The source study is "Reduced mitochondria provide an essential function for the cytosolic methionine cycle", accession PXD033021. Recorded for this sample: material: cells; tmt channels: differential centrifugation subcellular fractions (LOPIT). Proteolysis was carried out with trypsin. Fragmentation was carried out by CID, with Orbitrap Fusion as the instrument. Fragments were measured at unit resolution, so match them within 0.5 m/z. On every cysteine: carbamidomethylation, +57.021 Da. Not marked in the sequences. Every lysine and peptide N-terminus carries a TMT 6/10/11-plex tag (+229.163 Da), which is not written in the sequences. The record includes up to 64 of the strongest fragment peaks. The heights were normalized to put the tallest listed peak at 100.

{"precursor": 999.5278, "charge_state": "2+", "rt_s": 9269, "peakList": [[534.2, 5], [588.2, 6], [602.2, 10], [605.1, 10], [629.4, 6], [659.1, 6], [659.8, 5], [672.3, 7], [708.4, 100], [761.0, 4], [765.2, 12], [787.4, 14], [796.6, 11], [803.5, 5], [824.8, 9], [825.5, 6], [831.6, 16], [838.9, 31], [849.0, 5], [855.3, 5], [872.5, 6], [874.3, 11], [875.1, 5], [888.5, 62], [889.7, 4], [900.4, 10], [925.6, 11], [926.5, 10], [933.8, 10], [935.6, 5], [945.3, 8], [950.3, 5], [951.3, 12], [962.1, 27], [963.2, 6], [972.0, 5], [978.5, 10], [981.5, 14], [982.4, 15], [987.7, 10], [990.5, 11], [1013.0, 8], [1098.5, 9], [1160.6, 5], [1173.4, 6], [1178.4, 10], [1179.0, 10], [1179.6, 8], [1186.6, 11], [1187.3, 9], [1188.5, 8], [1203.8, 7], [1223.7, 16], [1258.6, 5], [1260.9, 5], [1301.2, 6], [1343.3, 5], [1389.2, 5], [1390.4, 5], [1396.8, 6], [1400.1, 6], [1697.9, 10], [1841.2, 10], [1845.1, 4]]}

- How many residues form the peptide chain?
  It has 16 residues.

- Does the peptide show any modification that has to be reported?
  No, there is none to report.

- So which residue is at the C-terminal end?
  Glycine [G].

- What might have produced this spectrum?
  AGPFGQIFRPDNFVFG, probability 99%

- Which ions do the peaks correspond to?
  {"b11++": 708.4, "b14++": 888.5, "b13++": 838.9, "b15++": 962.1, "b6": 787.4, "y8": 951.3, "precursor-H2O++": 990.5, "b9-NH3": 1186.6, "b7": 900.4, "y15": 1697.9, "b4": 602.2, "y9": 1098.5, "b9": 1203.8, "a7": 872.5, "b5": 659.1, "y12": 1396.8}

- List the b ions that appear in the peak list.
  b4, b5, b6, b7, b9, b11, b13, b14 and b15.

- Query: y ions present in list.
  y8, y9, y12 and y15.

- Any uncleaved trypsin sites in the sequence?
  None were missed.

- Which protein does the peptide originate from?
  Tubulin beta chain (PAPYR_744, A0ABQ8UUD6), residues 78 to 93 (other genes whose proteins hold it: 1).